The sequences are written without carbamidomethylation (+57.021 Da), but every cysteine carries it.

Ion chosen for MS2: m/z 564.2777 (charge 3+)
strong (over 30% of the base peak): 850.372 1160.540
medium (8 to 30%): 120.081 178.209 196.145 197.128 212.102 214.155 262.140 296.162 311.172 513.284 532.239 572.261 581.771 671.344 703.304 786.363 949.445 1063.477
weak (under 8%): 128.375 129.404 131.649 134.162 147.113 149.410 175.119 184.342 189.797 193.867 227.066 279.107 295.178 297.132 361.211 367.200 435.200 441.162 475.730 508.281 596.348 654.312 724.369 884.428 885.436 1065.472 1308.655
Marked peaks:
175.119  y1
435.200  y3
572.261  y4
703.304  y5
850.372  y6
949.445  y7
1063.477  y8
532.239  y8++
1160.540  y9
654.312  y10++
295.178  b3-H2O
296.162  b3-NH3
367.200  b4-NH3
513.284  b5-H2O
724.369  b7-H2O
214.155  a2
212.102  internal PN
311.172  internal PNV
120.081  immonium F
Best match: QLAAFPNVFMHMER
P(correct): 99%
Other contenders: none found
Modified residues: none | Theoretical neutral mass: 1689.8120 Da | Error: -0.4 ppm | Intensity explained: 67% | Order not shown by the fragments: Q1-A4, M12-E13

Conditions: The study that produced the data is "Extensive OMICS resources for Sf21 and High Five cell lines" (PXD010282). The study's record names Spodoptera frugiperda and Trichoplusia ni. The sample: strain: High Five; material: cells; extract: tryptic peptides, high pH reversed-phase prefractionated; method: MaxQuant Andromeda peak list, HCD FTMS. The protein sample was treated with trypsin for digestion. Peaks come from MaxQuant's processed lists, in which most multiply charged fragments are given as 1+.